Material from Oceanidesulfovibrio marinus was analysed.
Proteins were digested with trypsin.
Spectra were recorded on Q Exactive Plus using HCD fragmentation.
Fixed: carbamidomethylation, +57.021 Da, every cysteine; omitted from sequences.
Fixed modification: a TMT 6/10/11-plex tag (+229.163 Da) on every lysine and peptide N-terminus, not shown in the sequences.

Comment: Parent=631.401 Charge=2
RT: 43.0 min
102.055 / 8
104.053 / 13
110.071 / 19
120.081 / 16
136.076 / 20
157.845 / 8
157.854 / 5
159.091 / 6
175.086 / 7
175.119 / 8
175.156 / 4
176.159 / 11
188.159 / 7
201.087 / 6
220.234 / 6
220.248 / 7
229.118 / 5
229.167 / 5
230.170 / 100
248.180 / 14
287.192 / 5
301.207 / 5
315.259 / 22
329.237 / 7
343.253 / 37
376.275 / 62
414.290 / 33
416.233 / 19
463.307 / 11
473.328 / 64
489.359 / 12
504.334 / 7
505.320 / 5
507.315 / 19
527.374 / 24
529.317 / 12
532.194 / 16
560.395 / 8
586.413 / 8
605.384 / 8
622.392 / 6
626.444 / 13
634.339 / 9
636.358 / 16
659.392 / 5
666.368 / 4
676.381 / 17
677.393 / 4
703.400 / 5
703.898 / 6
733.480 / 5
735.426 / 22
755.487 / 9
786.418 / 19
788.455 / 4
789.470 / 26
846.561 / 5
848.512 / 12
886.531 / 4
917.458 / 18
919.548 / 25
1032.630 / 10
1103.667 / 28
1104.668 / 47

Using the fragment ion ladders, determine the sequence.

Precursor m/z 631.401 at 2+ works out to 1260.787 Da neutral mass.

y-ion ladder, read starting at the C-terminus, from H2O plus a proton (19.018):
y1 376.275: +357.257 = K(+229.16)
y2 507.315: +131.040 = M
y3 636.358: +129.043 = E
y4 735.426: +99.068 = V
y5 848.512: +113.086 = L/I
y6 919.548: +71.036 = A
Taking the last y ion from MH+ leaves 342.25 = L/I with the terminal +229.16

Series: b; read from: N-terminus; start: a proton (1.007):
b1 343.253: +342.246 = L/I with the terminal +229.16
b2 414.290: +71.037 = A
b3 527.374: +113.084 = L/I
b4 626.444: +99.070 = V
b5 755.487: +129.043 = E
b6 886.531: +131.044 = M
Going from the last b ion to the whole peptide (MH+ minus water): 357.25 = K(+229.16)

Peptide match IAIVEMK; calc. mass 1260.788 Da. The steps do not tell L from I, so the letters chosen there are not shown by the ladders.

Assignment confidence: secure
Peak identities: imm E 102.055; imm M 104.053; whole tag 230.170; a1 315.259; b1 343.253; y1 376.275; b2 414.290; y2 507.315; b3 527.374; precursor-18(2+) 622.392; b4 626.444; y3 636.358; y4 735.426; b5 755.487; y5 848.512; b6 886.531; y6 919.548